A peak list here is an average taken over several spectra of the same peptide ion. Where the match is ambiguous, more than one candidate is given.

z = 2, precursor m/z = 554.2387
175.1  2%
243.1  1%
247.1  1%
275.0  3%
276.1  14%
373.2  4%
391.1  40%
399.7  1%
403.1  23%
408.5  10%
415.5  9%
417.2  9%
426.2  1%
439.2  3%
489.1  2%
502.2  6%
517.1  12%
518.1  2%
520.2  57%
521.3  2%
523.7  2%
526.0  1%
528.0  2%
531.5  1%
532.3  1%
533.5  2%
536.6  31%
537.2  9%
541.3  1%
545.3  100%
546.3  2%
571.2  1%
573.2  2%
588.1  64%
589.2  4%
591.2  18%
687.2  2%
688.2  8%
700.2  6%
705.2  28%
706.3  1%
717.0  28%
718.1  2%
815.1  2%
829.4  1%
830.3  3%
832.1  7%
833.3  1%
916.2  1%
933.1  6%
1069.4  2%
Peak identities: 175.1 y1+; 275.0 b2+; 276.1 y2+; 373.2 y3-H2O+; 391.1 y3+; 403.1 b3+; 417.2 y7++; 502.2 y4-H2O+; 517.1 b4+; 518.1 b4+ 13C; 520.2 y4+; 521.3 y4+ 13C; 545.3 precursor-H2O++; 573.2 y5-H2O+; 588.1 b5+; 589.2 b5+ 13C; 591.2 y5+; 687.2 y6-H2O+; 688.2 y6-NH3+; 700.2 b6-NH3+; 705.2 y6+; 706.3 y6+ 13C; 717.0 b6+; 718.1 b6+ 13C; 832.1 b7+
Interpretation: Q[Gln->pyro-Glu]YQNAEDTR (near certain)
Monoisotopic mass: 1106.4629 Da
Protein's organism: Escherichia coli

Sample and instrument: Species of origin: Escherichia coli. How were the ions fragmented? By CID. Low-resolution MS/MS; allow 0.5 m/z on fragment masses.